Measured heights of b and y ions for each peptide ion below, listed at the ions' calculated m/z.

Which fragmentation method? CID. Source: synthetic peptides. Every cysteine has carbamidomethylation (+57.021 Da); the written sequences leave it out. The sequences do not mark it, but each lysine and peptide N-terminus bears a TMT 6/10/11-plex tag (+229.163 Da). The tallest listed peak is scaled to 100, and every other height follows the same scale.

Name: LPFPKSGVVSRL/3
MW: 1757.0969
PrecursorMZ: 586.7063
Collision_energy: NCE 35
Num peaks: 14
315.700 9 y_6(2+)
343.254 21 b_1
521.347 5 b_5(2+)
564.863 2 b_6(2+)
573.372 2 y_5
593.373 2 b_7(2+)
630.393 2 y_6
642.908 9 b_8(2+)
659.906 2 y_10(2+)
692.442 8 b_9(2+)
708.432 100 y_11(2+)
717.425 2 y_7
735.958 3 b_10(2+)
1171.736 1 y_9

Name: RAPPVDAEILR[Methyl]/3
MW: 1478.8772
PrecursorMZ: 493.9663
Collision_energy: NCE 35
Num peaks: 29
189.135 8 y_1
193.639 4 b_1(2+)
208.155 2 y_3(2+)
229.158 3 b_2(2+)
277.684 1 b_3(2+)
302.219 2 y_2
308.195 1 y_5(2+)
326.211 9 b_4(2+)
375.745 5 b_5(2+)
386.271 4 b_1
415.243 1 y_7(2+)
415.303 11 y_3
433.258 100 b_6(2+)
457.308 5 b_2
463.769 3 y_8(2+)
468.777 17 b_7(2+)
512.295 15 y_9(2+)
533.298 25 b_8(2+)
544.345 8 y_4
547.814 2 y_10(2+)
554.361 1 b_3
589.840 23 b_9(2+)
615.382 39 y_5
646.382 17 b_10(2+)
730.409 20 y_6
829.478 3 y_7
926.531 3 y_8
1023.583 3 y_9
1065.589 2 b_8

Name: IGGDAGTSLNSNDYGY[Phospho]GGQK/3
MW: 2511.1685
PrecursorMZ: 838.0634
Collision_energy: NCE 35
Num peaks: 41
309.692 1 y_4(2+)
343.254 8 b_1
376.276 39 y_1
400.276 3 b_2
431.207 6 y_5(2+)
457.297 8 b_3
459.718 18 y_6(2+)
504.334 14 y_2
541.250 34 y_7(2+)
561.356 19 y_3
572.324 16 b_4
598.763 22 y_8(2+)
618.377 100 y_4
643.361 20 b_5
655.784 19 y_9(2+)
699.300 29 y_10(2+)
700.383 23 b_6
756.322 45 y_11(2+)
801.430 47 b_7
812.864 22 y_12(2+)
856.380 9 y_13(2+)
861.407 24 y_5
888.462 19 b_8
906.904 6 y_14(2+)
918.428 75 y_6
935.414 11 y_15(2+)
970.933 7 y_16(2+)
1001.547 41 b_9
1028.447 2 y_17(2+)
1056.957 6 y_18(2+)
1081.492 13 y_7
1085.468 10 y_19(2+)
1115.589 29 b_10
1196.519 5 y_8
1202.621 14 b_11
1310.562 5 y_9
1316.664 11 b_12
1397.594 3 y_10
1431.691 13 b_13
1511.636 2 y_11
1594.755 7 b_14

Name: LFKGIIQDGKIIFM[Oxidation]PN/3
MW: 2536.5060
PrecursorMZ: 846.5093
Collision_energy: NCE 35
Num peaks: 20
343.254 3 b_1
377.149 3 y_3
424.294 3 b_3(2+)
452.805 5 b_4(2+)
509.347 18 b_5(2+)
565.889 13 b_6(2+)
629.918 18 b_7(2+)
687.431 100 b_8(2+)
715.942 5 b_9(2+)
750.385 8 y_6
894.571 16 b_10(2+)
951.113 45 b_11(2+)
1007.655 82 b_12(2+)
1017.686 3 b_5
1081.189 68 b_13(2+)
1098.137 3 y_15(2+)
1130.770 5 b_6
1154.707 79 b_14(2+)
1164.665 16 y_8
1373.856 8 b_8

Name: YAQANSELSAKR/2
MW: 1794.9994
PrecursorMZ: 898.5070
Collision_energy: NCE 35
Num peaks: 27
393.234 63 b_1
464.271 53 b_2
466.790 2 y_6(2+)
532.377 10 y_2
567.327 2 y_8(2+)
592.329 76 b_3
602.846 4 y_9(2+)
603.414 17 y_3
663.366 37 b_4
666.875 8 y_10(2+)
690.446 33 y_4
702.394 24 y_11(2+)
777.409 42 b_5
803.530 96 y_5
811.451 100 b_11(2+)
864.441 23 b_6
932.573 14 y_6
993.484 64 b_7
1019.605 35 y_7
1106.568 25 b_8
1133.648 46 y_8
1193.600 10 b_9
1204.685 57 y_9
1264.637 9 b_10
1332.743 27 y_10
1403.780 56 y_11
1621.895 45 b_11

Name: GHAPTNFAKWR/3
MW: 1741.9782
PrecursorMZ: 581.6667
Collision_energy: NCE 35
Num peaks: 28
175.119 29 y_1
248.147 26 b_3(2+)
287.192 16 b_1
296.674 3 b_4(2+)
347.198 6 b_5(2+)
359.732 6 y_3(2+)
361.198 13 y_2
395.250 26 y_4(2+)
404.219 35 b_6(2+)
424.251 48 b_2
468.784 26 y_5(2+)
477.753 35 b_7(2+)
495.288 94 b_3
513.272 35 b_8(2+)
525.806 39 y_6(2+)
592.340 10 b_4
624.856 97 y_8(2+)
660.375 84 y_9(2+)
691.901 77 b_9(2+)
693.388 39 b_5
718.456 6 y_3
728.904 52 y_10(2+)
784.941 100 b_10(2+)
789.493 13 y_4
807.431 35 b_6
936.562 10 y_5
1050.605 3 y_6
1248.705 26 y_8

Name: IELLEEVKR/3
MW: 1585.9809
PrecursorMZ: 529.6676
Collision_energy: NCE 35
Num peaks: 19
175.119 15 y_1
316.226 39 y_3(2+)
343.254 10 b_1
380.748 87 y_4(2+)
445.269 6 y_5(2+)
472.297 38 b_2
501.811 13 y_6(2+)
558.353 31 y_7(2+)
585.381 35 b_3
622.874 30 y_8(2+)
631.445 3 y_3
698.465 32 b_4
706.942 100 b_8(2+)
760.488 4 y_4
827.508 49 b_5
889.530 4 y_5
956.550 30 b_6
1002.615 1 y_6
1055.619 3 b_7

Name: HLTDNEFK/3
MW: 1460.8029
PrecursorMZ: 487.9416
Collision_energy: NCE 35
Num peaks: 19
262.176 6 y_2(2+)
291.184 3 b_3(2+)
348.698 8 b_4(2+)
367.229 6 b_1
376.276 61 y_1
383.718 3 y_4(2+)
405.719 22 b_5(2+)
441.232 5 y_5(2+)
470.240 100 b_6(2+)
480.313 11 b_2
523.344 59 y_2
543.775 26 b_7(2+)
548.298 13 y_7(2+)
581.361 7 b_3
652.387 15 y_3
696.388 8 b_4
766.430 3 y_4
810.431 2 b_5
939.473 4 b_6